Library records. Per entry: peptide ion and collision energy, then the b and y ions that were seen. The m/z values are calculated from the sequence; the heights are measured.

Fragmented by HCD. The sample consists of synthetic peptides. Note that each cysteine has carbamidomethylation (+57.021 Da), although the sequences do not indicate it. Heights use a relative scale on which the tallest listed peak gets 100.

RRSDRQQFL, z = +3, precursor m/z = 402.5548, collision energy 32
132.102 42 y1+
157.108 7 b2++
258.138 56 b4++
279.170 10 y2+
336.188 21 b5++
400.218 100 b6++
447.227 18 y7++
464.247 19 b7++
515.268 64 b4+
537.781 9 b8++
691.389 18 y5+

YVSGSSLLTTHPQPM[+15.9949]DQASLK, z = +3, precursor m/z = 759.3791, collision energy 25
147.113 3 y1+
263.139 37 b2+
350.171 6 b3+
546.325 2 y5+
634.309 3 y11++
686.349 2 b13++
735.356 7 y13++
791.898 13 y14++
848.440 7 y15++
891.956 10 y16++
905.440 4 y8+
935.472 8 y17++
963.983 15 y18++
965.454 3 b18++
1007.499 100 y19++
1057.033 5 y20++
1130.551 6 y10+

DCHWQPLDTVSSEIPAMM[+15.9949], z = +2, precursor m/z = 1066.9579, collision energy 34
166.053 18 y1+
297.094 41 y2+
368.131 10 y3+
413.124 15 b3+
465.184 100 y4+
577.240 3 b9++
578.268 6 y5+
599.203 15 b4+
626.774 3 b10++
727.262 31 b5+
824.314 3 b6+
937.398 4 b7+
1052.425 6 b8+
1153.473 4 b9+

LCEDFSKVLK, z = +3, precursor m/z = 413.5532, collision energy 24
147.113 12 y1+
244.184 1 y4++
260.197 8 y2+
274.122 10 b2+
287.700 1 y5++
359.265 5 y3+
361.234 11 y6++
403.165 1 b3+
418.747 5 y7++
440.697 1 b7++
483.269 21 y8++
487.360 3 y4+
490.231 2 b8++
518.192 4 b4+
546.773 1 b9++
563.284 100 y9++
574.392 7 y5+
665.260 1 b5+
721.461 5 y6+
752.292 1 b6+
836.488 9 y7+
880.387 1 b7+
965.530 1 y8+
979.455 3 b8+

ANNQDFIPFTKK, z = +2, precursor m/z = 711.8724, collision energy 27
147.113 6 y1+
186.087 13 b2+
275.208 7 y2+
300.130 8 b3+
376.255 8 y3+
428.189 6 b4+
523.324 4 y4+
543.216 6 b5+
562.311 2 y9++
619.332 25 y10++
620.377 100 y5+
638.820 2 b11++
676.354 9 y11++
690.284 6 b6+
733.461 12 y6+
803.368 7 b7+
880.529 17 y7+
900.421 1 b8+
995.556 26 y8+
1047.489 1 b9+
1123.615 9 y9+
1148.537 1 b10+
1237.658 6 y10+
1276.632 1 b11+

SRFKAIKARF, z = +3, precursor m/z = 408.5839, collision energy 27
166.086 25 y1+
244.140 8 b2+
260.156 5 b4++
261.163 8 y4++
295.674 22 b5++
317.705 16 y5++
322.187 4 y2+
353.224 13 y6++
391.209 6 b3+
393.224 52 y3+
416.264 13 b7++
417.271 3 y7++
519.304 29 b4+
521.319 100 y4+
590.341 39 b5+
634.404 26 y5+
703.425 15 b6+
705.441 13 y6+

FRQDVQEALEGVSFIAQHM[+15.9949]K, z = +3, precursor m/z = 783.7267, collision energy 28
147.113 13 y1+
294.148 16 y2+
315.655 4 y5++
387.698 7 b6++
431.207 29 y3+
445.731 7 y7++
452.220 33 b7++
487.738 94 b8++
489.247 37 y8++
538.781 6 y9++
544.280 38 b9++
547.262 13 b4+
559.266 22 y4+
567.292 25 y10++
608.801 28 b10++
630.303 67 y5+
631.814 16 y11++
637.312 61 b11++
646.331 24 b5+
686.846 7 b12++
688.356 6 y12++
730.362 15 b13++
743.387 41 y6+
774.389 32 b6+
860.439 14 b15++
890.455 42 y7+
903.432 36 b7+
959.472 6 y17++
974.469 99 b8+
977.487 100 y8+
1028.516 14 b18++
1076.556 16 y9+
1087.553 36 b9+
1133.577 45 y10+
1216.596 30 b10+
1262.620 34 y11+
1273.617 40 b11+
1372.686 13 b12+

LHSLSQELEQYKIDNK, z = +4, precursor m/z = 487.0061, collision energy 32
131.081 3 y2++
147.113 38 y1+
251.150 75 b2+
261.156 100 y2+
269.653 9 b5++
338.182 58 b3+
376.183 26 y3+
384.208 6 y9+++
390.716 6 y6++
398.203 6 b7++
427.222 3 y10+++
451.266 36 b4+
454.745 18 y7++
489.267 33 y4+
519.267 46 y8++
538.298 36 b5+
575.809 80 y9++
617.362 26 y5+
640.330 43 y10++
666.357 22 b6+
704.359 3 y11++
728.875 2 b12++
780.425 36 y6+
795.400 18 b7+
908.484 18 y7+
1037.526 16 y8+

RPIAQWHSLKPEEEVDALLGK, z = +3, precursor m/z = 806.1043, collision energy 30
147.113 24 y1+
204.134 63 y2+
317.218 39 y3+
430.302 12 y4+
445.243 30 b7++
488.759 69 b8++
501.340 20 y5+
545.301 32 b9++
566.341 17 b5+
609.349 100 b10++
616.366 5 y6+
657.875 10 b11++
664.359 17 y12++
722.396 7 b12++
752.420 24 b6+
764.417 8 y14++
786.918 8 b13++
851.439 10 b14++
889.479 28 b7+
958.487 24 b16++
973.520 8 y9+
976.511 20 b8+
994.005 58 b17++
1050.547 39 b18++
1089.595 21 b9+
1102.563 10 y10+
1107.089 18 b19++
1130.602 8 y20++
1199.615 100 y11+
1217.690 27 b10+
1327.710 9 y12+

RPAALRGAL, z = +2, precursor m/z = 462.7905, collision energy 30
132.102 18 y1+
203.139 5 y2+
254.161 1 b2+
260.160 1 y3+
325.198 2 b3+
333.214 28 b6++
361.725 6 b7++
384.740 28 y8++
396.235 6 b4+
397.243 15 b8++
416.262 1 y4+
509.319 12 b5+
529.346 2 y5+
600.383 8 y6+
671.420 13 y7+
768.473 100 y8+

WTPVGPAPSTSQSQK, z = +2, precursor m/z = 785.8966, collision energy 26
147.113 1 y1+
288.134 5 b2+
362.203 1 y3+
431.717 1 y8++
484.255 2 b4+
490.262 1 y4+
515.762 1 y10++
541.277 3 b5+
544.273 6 y11++
593.807 1 y12++
642.333 100 y13++
678.342 1 y6+
692.857 5 y14++
709.367 1 b7+
862.427 9 y8+
933.464 1 y9+
1030.516 12 y10+
1087.538 17 y11+
1186.606 2 y12+
1283.659 9 y13+

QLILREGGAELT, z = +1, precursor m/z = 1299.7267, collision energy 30
242.150 20 b2+
355.234 27 b3+
624.419 24 b5+
753.462 25 b6+
832.416 9 y8+
867.505 10 b8+
1067.584 100 b10+
1180.668 45 b11+

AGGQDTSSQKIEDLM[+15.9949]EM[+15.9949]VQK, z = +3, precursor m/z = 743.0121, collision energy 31
129.066 68 b2+
147.113 50 y1+
186.087 100 b3+
275.171 45 y2+
314.146 47 b4+
374.240 25 y3+
429.173 24 b5+
455.722 6 y7++
521.275 22 y4+
530.221 8 b6+
537.265 4 b11++
601.786 4 b12++
617.253 4 b7+
650.318 47 y5+
659.299 6 b13++
698.347 28 y11++
797.353 54 y6+
805.892 34 y13++
832.343 15 b9+
849.408 61 y14++
899.932 66 y15++
910.437 31 y7+
957.445 93 y16++
960.438 12 b10+
1025.464 44 y8+
1049.985 13 y18++
1078.496 14 y19++
1154.507 46 y9+
1267.591 16 y10+
1395.686 6 y11+